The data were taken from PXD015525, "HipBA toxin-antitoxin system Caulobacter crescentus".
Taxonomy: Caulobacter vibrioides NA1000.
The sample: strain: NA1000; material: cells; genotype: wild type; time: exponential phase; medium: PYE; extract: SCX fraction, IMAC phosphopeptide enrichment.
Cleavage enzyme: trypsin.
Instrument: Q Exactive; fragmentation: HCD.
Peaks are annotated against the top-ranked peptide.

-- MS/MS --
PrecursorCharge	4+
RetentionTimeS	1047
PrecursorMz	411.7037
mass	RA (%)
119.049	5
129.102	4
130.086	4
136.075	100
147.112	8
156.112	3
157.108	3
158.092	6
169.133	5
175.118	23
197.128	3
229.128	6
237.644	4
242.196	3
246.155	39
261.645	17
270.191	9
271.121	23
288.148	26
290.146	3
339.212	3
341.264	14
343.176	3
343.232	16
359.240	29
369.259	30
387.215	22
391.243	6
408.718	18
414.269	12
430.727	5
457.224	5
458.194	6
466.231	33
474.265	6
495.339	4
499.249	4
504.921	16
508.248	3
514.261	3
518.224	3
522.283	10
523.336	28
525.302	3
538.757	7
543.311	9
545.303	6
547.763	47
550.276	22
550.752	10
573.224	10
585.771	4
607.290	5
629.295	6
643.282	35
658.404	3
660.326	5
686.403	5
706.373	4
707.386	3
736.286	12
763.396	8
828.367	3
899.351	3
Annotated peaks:
175.118  y1
246.155  y2
359.240  y3
474.265  y4
545.303  y5
660.326  y6
408.718  y7^2
466.231  y8^2
547.763  y9^2
629.295  y10^2
504.921  y12^3
288.148  b2
387.215  b3
550.276  b4
828.367  b6
585.771  b9^2
643.282  b10^2
157.108  y1-H2O
158.092  y1-NH3
229.128  y2-NH3
457.224  y8-H2O^2
538.757  y9-H2O^2
271.121  b2-NH3
522.283  a4
136.075  imm. Y
Proposed peptide: MRVYYDRDADLAR
Probability: 99%
Also possible: none in contention
Calculated monoisotopic mass: 1642.7886 Da; Backbone bonds with an ion: 12 of 12; Protein: Ketol-acid reductoisomerase (NADP(+)) (ilvC, B8GXW2); Order taken from the database: none